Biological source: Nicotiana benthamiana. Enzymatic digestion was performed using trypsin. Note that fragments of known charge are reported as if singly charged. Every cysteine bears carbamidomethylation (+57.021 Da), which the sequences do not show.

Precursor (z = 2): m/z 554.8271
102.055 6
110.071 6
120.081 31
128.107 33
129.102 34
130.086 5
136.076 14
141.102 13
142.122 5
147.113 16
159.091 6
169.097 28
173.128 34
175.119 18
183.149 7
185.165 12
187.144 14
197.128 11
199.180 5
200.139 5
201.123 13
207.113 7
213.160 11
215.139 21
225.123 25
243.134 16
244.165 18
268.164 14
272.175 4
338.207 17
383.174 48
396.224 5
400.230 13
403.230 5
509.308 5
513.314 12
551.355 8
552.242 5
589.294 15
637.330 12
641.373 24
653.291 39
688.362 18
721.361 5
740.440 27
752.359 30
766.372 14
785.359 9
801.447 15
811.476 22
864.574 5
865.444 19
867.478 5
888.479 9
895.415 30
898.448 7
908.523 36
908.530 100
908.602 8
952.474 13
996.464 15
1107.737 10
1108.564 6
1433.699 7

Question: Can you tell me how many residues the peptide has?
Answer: Number of residues: 10.

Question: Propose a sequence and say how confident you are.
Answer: SIPAVQLPQR (99%)

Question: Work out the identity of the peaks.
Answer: 173.128 (a2); 175.119 (y1); 201.123 (b2); 268.164 (internal-PAV); 396.224 (internal-PAVQ); 400.230 (y3); 509.308 (internal-PAVQL); 513.314 (y4); 641.373 (y5); 740.440 (y6); 811.476 (y7); 908.530 (y8)

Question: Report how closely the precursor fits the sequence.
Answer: A theoretical m/z of 554.8273 puts the error at -0.4 ppm.

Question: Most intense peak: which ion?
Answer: At m/z 908.530 the ion is y8, which denotes the last 8 residues (PAVQLPQR), charge 1+.